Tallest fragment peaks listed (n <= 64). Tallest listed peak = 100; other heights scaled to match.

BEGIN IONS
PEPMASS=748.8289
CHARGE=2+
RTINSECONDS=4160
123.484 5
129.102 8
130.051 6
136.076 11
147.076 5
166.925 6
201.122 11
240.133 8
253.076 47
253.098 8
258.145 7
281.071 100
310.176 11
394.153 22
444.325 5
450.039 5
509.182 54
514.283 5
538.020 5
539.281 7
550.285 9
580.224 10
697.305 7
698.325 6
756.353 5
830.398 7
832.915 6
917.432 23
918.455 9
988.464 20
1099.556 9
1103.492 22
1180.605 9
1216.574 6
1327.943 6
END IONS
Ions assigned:
ion	m/z
y2	310.176
y4	539.281
y7	830.398
y8	917.432
y9	988.464
y10	1103.492
y11	1216.574
b2	281.071
b3	394.153
b4	509.182
b5	580.224
y1-18	129.102
y6-17	756.353
a2	253.076
immonium Y	136.076
First choice: C(pyrocam)HLDASGAYTQYK
Estimated confidence: leaning
Observed mass: 1495.643 Da

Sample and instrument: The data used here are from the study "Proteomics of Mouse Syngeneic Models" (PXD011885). Species: Mus musculus. Recorded for this sample: strain: 4T1; tumor type: breast cancer; extract: membrane-enriched fraction. The enzyme used for digestion was trypsin. Peptides were fragmented with HCD and the spectra were recorded on Q Exactive.